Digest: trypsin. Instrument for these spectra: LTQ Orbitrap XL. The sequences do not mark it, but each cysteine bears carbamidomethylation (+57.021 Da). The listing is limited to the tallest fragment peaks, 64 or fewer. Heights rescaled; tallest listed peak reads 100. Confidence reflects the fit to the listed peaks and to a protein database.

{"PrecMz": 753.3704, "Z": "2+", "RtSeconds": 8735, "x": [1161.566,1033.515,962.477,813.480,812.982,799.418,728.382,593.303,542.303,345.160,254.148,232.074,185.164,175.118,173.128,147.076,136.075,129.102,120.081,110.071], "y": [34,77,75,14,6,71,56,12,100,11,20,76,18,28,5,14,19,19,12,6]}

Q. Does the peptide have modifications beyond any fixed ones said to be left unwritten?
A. No.

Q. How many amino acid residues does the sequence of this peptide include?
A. Residue count: 13.

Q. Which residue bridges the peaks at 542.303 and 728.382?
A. Peak-to-peak difference 186.079; matches tryptophan (W), residue mass 186.079.

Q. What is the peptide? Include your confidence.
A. ACLQAYAWPGNVR
Probability: 0.99
Could also be: nothing close

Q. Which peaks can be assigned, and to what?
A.
542.303,y5
1033.515,y9
232.074,b2
962.477,y8
799.418,y7
728.382,y6
1161.566,y10
175.118,y1
136.075,immonium Y
345.160,b3

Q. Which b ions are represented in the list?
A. b2 and b3.

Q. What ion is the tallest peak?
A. For m/z 542.303, the assignment is y5: the last 5 residues (PGNVR), charge 1+.